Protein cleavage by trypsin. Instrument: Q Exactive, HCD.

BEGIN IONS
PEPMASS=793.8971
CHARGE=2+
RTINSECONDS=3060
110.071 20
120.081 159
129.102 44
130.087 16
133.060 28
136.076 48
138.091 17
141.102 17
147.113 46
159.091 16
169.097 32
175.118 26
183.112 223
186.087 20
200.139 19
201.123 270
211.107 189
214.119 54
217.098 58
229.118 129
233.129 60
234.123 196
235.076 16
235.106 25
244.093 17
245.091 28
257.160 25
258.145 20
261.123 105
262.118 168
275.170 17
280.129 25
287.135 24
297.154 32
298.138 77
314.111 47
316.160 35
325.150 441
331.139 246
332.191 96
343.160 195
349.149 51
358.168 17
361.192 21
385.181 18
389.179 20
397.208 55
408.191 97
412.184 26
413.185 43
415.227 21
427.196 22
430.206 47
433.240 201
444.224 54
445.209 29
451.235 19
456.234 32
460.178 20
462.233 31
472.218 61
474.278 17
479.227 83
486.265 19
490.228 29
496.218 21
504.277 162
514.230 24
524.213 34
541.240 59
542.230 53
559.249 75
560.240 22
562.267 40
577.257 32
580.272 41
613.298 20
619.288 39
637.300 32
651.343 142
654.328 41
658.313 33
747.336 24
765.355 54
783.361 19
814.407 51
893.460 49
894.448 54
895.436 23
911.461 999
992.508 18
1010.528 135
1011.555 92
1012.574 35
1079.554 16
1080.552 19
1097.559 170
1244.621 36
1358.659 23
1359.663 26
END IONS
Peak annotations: 147.11 -> y1 | 275.17 -> y2 | 332.19 -> y3 | 433.24 -> y4 | 504.28 -> y5 | 651.34 -> y6 | 814.41 -> y7 | 911.46 -> y8 | 456.23 -> y8++ | 1010.53 -> y9 | 1097.56 -> y10 | 1244.62 -> y11 | 1358.66 -> y12 | 229.12 -> b2 | 343.16 -> b3 | 490.23 -> b4 | 577.26 -> b5 | 129.10 -> y1-H2O | 130.09 -> y1-NH3 | 257.16 -> y2-H2O | 258.15 -> y2-NH3 | 415.23 -> y4-H2O | 486.27 -> y5-H2O | 992.51 -> y9-H2O | 1079.55 -> y10-H2O | 211.11 -> b2-H2O | 325.15 -> b3-H2O | 472.22 -> b4-H2O | 559.25 -> b5-H2O | 658.31 -> b6-H2O | 201.12 -> a2 | 462.23 -> a4 | 186.09 -> int. GQ | 214.12 -> int. VN | 217.10 -> int. FS-H2O | 233.13 -> int. PY-CO | 234.12 -> int. NF-CO | 235.11 -> int. FS | 261.12 -> int. PY | 262.12 -> int. NF | 287.14 -> int. TGQ | 331.14 -> int. NFS-H2O | 349.15 -> int. NFS | 358.17 -> int. ATGQ | 408.19 -> int. PYF | 479.23 -> int. PYFA | 580.27 -> int. PYFAT | 637.30 -> int. PYFATG | 120.08 -> immonium F | 136.08 -> immonium Y | 1080.55 -> y10-H2O 13C | 1359.66 -> y12 13C
Sequence: EVNFSVPYFATGQK - 99%
PTMs: none
Chemical formula: C74H107N17O22
Calculated mass: 1585.7777 Da
Mass error: +1.3 ppm
Share of listed intensity explained: 75%
Backbone bonds with an ion: 12 of 13
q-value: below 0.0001